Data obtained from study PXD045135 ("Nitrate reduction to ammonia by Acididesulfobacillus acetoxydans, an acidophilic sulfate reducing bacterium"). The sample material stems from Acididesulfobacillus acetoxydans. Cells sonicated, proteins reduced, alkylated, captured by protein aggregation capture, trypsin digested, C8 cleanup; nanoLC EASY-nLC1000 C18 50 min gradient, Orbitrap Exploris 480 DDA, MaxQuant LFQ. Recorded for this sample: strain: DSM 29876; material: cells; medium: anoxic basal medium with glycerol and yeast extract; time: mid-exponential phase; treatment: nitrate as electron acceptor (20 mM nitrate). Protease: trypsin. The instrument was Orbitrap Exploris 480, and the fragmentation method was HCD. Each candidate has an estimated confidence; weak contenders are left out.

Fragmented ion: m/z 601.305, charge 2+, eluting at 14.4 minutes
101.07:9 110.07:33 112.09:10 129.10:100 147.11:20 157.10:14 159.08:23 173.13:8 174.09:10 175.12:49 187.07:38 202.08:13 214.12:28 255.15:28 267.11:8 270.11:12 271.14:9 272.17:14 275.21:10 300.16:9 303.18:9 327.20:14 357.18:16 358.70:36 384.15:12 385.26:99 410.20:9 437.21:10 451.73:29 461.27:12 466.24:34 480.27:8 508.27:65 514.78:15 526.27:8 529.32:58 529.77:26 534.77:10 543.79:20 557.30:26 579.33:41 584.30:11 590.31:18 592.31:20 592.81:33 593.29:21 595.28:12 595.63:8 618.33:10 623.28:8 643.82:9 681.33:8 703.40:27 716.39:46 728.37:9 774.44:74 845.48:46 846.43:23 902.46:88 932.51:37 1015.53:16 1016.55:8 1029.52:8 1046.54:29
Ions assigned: imm(Q) (101.07) | imm(H) (110.07) | imm(R-17) (112.09) | a2 (159.08) | y1 (175.12) | b2 (187.07) | b3 (300.16) | y2 (303.18) | b4 (357.18) | y5^2 (358.70) | internal-LGEH (437.21) | y7^2 (451.73) | y3 (466.24) | y8^2 (508.27) | y9^2 (543.79) | y4 (579.33) | parent-18^2 (592.31) | a6 (595.28) | b6 (623.28) | y5 (716.39) | y7 (902.46) | y8 (1015.53)
Sequences that fit: {"DALGEHIYQR": 0.99}
Theoretical neutral mass: 1200.5887 Da
Intensity explained: 40%
Backbone bonds with an ion: 9 of 9
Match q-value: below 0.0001
Neutral mass: 1200.595 Da
Residues the ladder does not order: none
Likely interfering peptide: GVNSAALENTVK (2+, m/z 601.83): y1 (147.11) | b2 (157.10) | b3 (271.14) | y4 (461.27) | y5 (590.31) | y6 (703.40) | y7 (774.44) | y8 (845.48)